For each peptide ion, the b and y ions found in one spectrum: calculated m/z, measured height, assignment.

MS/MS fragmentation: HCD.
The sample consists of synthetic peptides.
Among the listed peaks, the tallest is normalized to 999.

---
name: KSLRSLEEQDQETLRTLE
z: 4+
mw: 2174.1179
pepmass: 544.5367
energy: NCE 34
peak_list:
  - mass: 148.060
    y: 999
    assignment: "y1"
  - mass: 261.145
    y: 90
    assignment: "y2"
  - mass: 343.221
    y: 70
    assignment: "b6^2"
  - mass: 407.743
    y: 130
    assignment: "b7^2"
  - mass: 472.264
    y: 260
    assignment: "b8^2"
  - mass: 518.293
    y: 180
    assignment: "y4"
  - mass: 536.293
    y: 340
    assignment: "b9^2"
  - mass: 593.807
    y: 380
    assignment: "b10^2"
  - mass: 605.318
    y: 70
    assignment: "b15^3"
  - mass: 631.377
    y: 380
    assignment: "y5"
  - mass: 657.836
    y: 120
    assignment: "b11^2"
  - mass: 722.357
    y: 60
    assignment: "b12^2"
  - mass: 732.425
    y: 589
    assignment: "y6"
  - mass: 814.478
    y: 100
    assignment: "b7"
  - mass: 861.468
    y: 270
    assignment: "y7"
  - mass: 943.521
    y: 110
    assignment: "b8"

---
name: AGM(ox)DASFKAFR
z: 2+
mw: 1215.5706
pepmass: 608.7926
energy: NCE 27
peak_list:
  - mass: 129.066
    y: 40
    assignment: "b2"
  - mass: 175.119
    y: 230
    assignment: "y1"
  - mass: 276.101
    y: 170
    assignment: "b3"
  - mass: 322.187
    y: 170
    assignment: "y2"
  - mass: 378.214
    y: 20
    assignment: "y6^2"
  - mass: 391.128
    y: 260
    assignment: "b4"
  - mass: 393.224
    y: 390
    assignment: "y3"
  - mass: 413.732
    y: 180
    assignment: "y7^2"
  - mass: 462.165
    y: 130
    assignment: "b5"
  - mass: 471.246
    y: 200
    assignment: "y8^2"
  - mass: 521.319
    y: 290
    assignment: "y4"
  - mass: 544.763
    y: 579
    assignment: "y9^2"
  - mass: 549.197
    y: 50
    assignment: "b6"
  - mass: 573.274
    y: 729
    assignment: "y10^2"
  - mass: 668.388
    y: 430
    assignment: "y5"
  - mass: 696.266
    y: 30
    assignment: "b7"
  - mass: 755.420
    y: 999
    assignment: "y6"
  - mass: 824.361
    y: 30
    assignment: "b8"
  - mass: 826.457
    y: 599
    assignment: "y7"
  - mass: 895.398
    y: 70
    assignment: "b9"
  - mass: 941.484
    y: 739
    assignment: "y8"
  - mass: 1042.466
    y: 50
    assignment: "b10"
  - mass: 1088.519
    y: 30
    assignment: "y9"
  - mass: 1145.541
    y: 20
    assignment: "y10"

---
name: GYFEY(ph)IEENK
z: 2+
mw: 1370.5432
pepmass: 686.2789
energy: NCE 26
peak_list:
  - mass: 147.113
    y: 20
    assignment: "y1"
  - mass: 221.092
    y: 180
    assignment: "b2"
  - mass: 261.156
    y: 90
    assignment: "y2"
  - mass: 368.160
    y: 100
    assignment: "b3"
  - mass: 390.198
    y: 70
    assignment: "y3"
  - mass: 497.203
    y: 30
    assignment: "b4"
  - mass: 502.702
    y: 30
    assignment: "y7^2"
  - mass: 519.241
    y: 110
    assignment: "y4"
  - mass: 576.236
    y: 999
    assignment: "y8^2"
  - mass: 632.325
    y: 150
    assignment: "y5"
  - mass: 657.768
    y: 30
    assignment: "y9^2"
  - mass: 740.233
    y: 40
    assignment: "b5"
  - mass: 853.317
    y: 20
    assignment: "b6"
  - mass: 875.355
    y: 350
    assignment: "y6"
  - mass: 982.359
    y: 10
    assignment: "b7"
  - mass: 1004.397
    y: 360
    assignment: "y7"
  - mass: 1151.466
    y: 300
    assignment: "y8"

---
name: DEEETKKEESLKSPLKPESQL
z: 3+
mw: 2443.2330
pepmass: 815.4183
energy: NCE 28
peak_list:
  - mass: 132.102
    y: 50
    assignment: "y1"
  - mass: 245.077
    y: 300
    assignment: "b2"
  - mass: 260.160
    y: 70
    assignment: "y2"
  - mass: 347.193
    y: 80
    assignment: "y3"
  - mass: 374.119
    y: 180
    assignment: "b3"
  - mass: 456.263
    y: 100
    assignment: "y8^2"
  - mass: 499.779
    y: 30
    assignment: "y9^2"
  - mass: 503.162
    y: 80
    assignment: "b4"
  - mass: 563.827
    y: 120
    assignment: "y10^2"
  - mass: 573.288
    y: 669
    assignment: "y5"
  - mass: 604.210
    y: 90
    assignment: "b5"
  - mass: 659.804
    y: 130
    assignment: "b11^2"
  - mass: 663.885
    y: 90
    assignment: "y12^2"
  - mass: 701.383
    y: 150
    assignment: "y6"
  - mass: 723.852
    y: 999
    assignment: "b12^2"
  - mass: 728.406
    y: 90
    assignment: "y13^2"
  - mass: 767.368
    y: 729
    assignment: "b13^2"
  - mass: 792.928
    y: 30
    assignment: "y14^2"
  - mass: 814.467
    y: 40
    assignment: "y7"
  - mass: 815.894
    y: 260
    assignment: "b14^2"
  - mass: 856.975
    y: 80
    assignment: "y15^2"
  - mass: 860.400
    y: 50
    assignment: "b7"
  - mass: 872.436
    y: 230
    assignment: "b15^2"
  - mass: 911.520
    y: 679
    assignment: "y8"
  - mass: 921.023
    y: 70
    assignment: "y16^2"
  - mass: 936.483
    y: 410
    assignment: "b16^2"
  - mass: 971.546
    y: 140
    assignment: "y17^2"
  - mass: 989.442
    y: 60
    assignment: "b8"
  - mass: 998.552
    y: 599
    assignment: "y9"
  - mass: 1036.068
    y: 100
    assignment: "y18^2"
  - mass: 1049.531
    y: 170
    assignment: "b18^2"
  - mass: 1093.047
    y: 130
    assignment: "b19^2"
  - mass: 1100.589
    y: 100
    assignment: "y19^2"
  - mass: 1118.485
    y: 90
    assignment: "b9"
  - mass: 1126.647
    y: 100
    assignment: "y10"
  - mass: 1157.076
    y: 70
    assignment: "b20^2"
  - mass: 1205.517
    y: 60
    assignment: "b10"
  - mass: 1318.601
    y: 130
    assignment: "b11"

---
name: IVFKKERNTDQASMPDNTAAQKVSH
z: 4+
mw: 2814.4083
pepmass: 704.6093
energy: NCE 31
peak_list:
  - mass: 156.077
    y: 848
    assignment: "y1"
  - mass: 213.160
    y: 302
    assignment: "b2"
  - mass: 243.109
    y: 396
    assignment: "y2"
  - mass: 299.669
    y: 38
    assignment: "y5^2"
  - mass: 335.188
    y: 226
    assignment: "y6^2"
  - mass: 342.177
    y: 207
    assignment: "y3"
  - mass: 360.228
    y: 38
    assignment: "b3"
  - mass: 370.706
    y: 189
    assignment: "y7^2"
  - mass: 421.230
    y: 151
    assignment: "y8^2"
  - mass: 470.272
    y: 245
    assignment: "y4"
  - mass: 477.597
    y: 38
    assignment: "b12^3"
  - mass: 478.251
    y: 113
    assignment: "y9^2"
  - mass: 584.291
    y: 452
    assignment: "y11^2"
  - mass: 598.331
    y: 207
    assignment: "y5"
  - mass: 616.343
    y: 207
    assignment: "b10^2"
  - mass: 649.812
    y: 75
    assignment: "y12^2"
  - mass: 658.995
    y: 57
    assignment: "b17^3"
  - mass: 669.368
    y: 773
    assignment: "y6"
  - mass: 680.373
    y: 94
    assignment: "b11^2"
  - mass: 692.677
    y: 170
    assignment: "b18^3"
  - mass: 715.891
    y: 283
    assignment: "b12^2"
  - mass: 728.846
    y: 38
    assignment: "y14^2"
  - mass: 734.006
    y: 38
    assignment: "y20^3"
  - mass: 740.405
    y: 584
    assignment: "y7"
  - mass: 759.407
    y: 622
    assignment: "b13^2"
  - mass: 776.705
    y: 113
    assignment: "y21^3"
  - mass: 819.403
    y: 57
    assignment: "y22^3"
  - mass: 824.927
    y: 999
    assignment: "b14^2"
  - mass: 825.420
    y: 735
    assignment: "b22^3"
  - mass: 841.453
    y: 151
    assignment: "y8"
  - mass: 868.426
    y: 132
    assignment: "y23^3"
  - mass: 887.454
    y: 75
    assignment: "b24^3"
  - mass: 930.967
    y: 396
    assignment: "b16^2"
  - mass: 955.496
    y: 75
    assignment: "y9"
  - mass: 987.989
    y: 170
    assignment: "b17^2"
  - mass: 1038.513
    y: 57
    assignment: "b18^2"
  - mass: 1070.522
    y: 57
    assignment: "y10"
  - mass: 1074.031
    y: 38
    assignment: "b19^2"
  - mass: 1167.575
    y: 189
    assignment: "y11"
  - mass: 1173.579
    y: 38
    assignment: "b21^2"